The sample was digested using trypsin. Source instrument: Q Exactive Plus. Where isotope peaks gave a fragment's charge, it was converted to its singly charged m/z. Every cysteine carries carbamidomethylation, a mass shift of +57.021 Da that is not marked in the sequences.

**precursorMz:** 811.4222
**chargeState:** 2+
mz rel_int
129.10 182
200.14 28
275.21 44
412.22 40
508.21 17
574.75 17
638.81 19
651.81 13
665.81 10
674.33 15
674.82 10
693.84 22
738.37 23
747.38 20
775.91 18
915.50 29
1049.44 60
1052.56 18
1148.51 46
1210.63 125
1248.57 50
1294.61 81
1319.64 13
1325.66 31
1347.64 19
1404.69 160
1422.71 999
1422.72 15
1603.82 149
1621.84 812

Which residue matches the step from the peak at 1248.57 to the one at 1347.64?
The distance between the peaks is 99.07, which fits the residue mass of valine (V), 99.07.

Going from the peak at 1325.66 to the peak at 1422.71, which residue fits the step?
The difference is 97.05, which corresponds to proline (P), residue mass 97.05.

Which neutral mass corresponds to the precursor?
Result 1620.830 Da; calc: (m/z − 1.00728) × 2.

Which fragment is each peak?
y2 at 275.21, y9 at 915.50, y10 at 1052.56, y12 at 1210.63, y13 at 1325.66, y14 at 1422.71, y15^2+ at 775.91, b2 at 200.14, b4 at 412.22, b13 at 1248.57, b14 at 1347.64, b14^2+ at 674.33, b15^2+ at 738.37, y1-H2O at 129.10, y14-H2O at 1404.69, b14-NH3^2+ at 665.81, precursor at 1621.84, internal-PN[+0.9840]GTH at 508.21

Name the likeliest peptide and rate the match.
AKPN[+0.9840]GTHGANNANVKK
Match probability: 99%
Next best: none in contention

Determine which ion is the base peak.
For m/z 1422.71, the assignment is y14: the last 14 residues (PNGTHGANNANVKK), charge 1+.

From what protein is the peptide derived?
Alpha-glucosidase (BKM63_07975, A0A1J7BVU8), residues 337 to 352; it is shared, with other genes numbering 1.

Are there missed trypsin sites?
The chain stayed uncut after K15, which makes 1.